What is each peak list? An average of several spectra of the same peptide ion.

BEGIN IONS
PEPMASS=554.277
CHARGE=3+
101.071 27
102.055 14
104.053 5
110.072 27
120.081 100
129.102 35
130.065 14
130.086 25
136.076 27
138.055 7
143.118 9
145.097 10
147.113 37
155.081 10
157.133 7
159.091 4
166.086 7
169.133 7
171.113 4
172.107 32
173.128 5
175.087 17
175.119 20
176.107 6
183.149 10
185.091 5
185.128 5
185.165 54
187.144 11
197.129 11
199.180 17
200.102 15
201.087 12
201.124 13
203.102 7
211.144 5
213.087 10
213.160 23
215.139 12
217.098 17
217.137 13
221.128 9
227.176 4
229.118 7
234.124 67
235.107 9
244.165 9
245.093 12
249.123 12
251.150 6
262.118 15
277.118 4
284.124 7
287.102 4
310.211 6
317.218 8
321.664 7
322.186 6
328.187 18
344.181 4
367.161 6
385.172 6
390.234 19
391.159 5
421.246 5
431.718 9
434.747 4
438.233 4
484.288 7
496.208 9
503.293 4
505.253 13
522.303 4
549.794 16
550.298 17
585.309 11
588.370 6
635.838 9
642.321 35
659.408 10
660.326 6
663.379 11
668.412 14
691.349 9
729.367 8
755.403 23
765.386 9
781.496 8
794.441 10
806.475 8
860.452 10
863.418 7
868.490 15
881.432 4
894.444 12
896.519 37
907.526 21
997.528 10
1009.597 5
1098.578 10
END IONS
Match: NFETATELLHDSGVK
How sure: almost certain, 99%
Not ruled out: none in contention
Formula: C72H113N19O26
Theoretical neutral mass: 1659.8104 Da
Intensity explained: 40%
Protein match: PEP-dependent dihydroxyacetone kinase, dihydroxyacetone-binding subunit DhaK (dhaK, P76015)
Protein's organism: Escherichia coli
Stretches of unproven order: N1-F2, H10-D11, S12-V14
Fragment ions: 120.081 imm. F; 234.124 a2; 147.113 y1; 129.102 y1-H2O; 642.321 y6; 110.072 imm. H; 130.086 y1-NH3; 755.403 y7; 390.234 y4; 550.298 y10(2+) 13C; 549.794 y10(2+); 262.118 b2; 868.490 y8; 102.055 imm. E; 245.093 b2-NH3; 585.309 y11(2+); 1098.578 y10; 997.528 y9; 635.838 y12(2+); 765.386 y14-NH3(2+); 691.349 y13-H2O(2+); 321.664 y6(2+); 391.159 b3; 344.181 int. TEL; 434.747 y8(2+)

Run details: The sample comes from Escherichia coli. The technique used to fragment the peptides was HCD.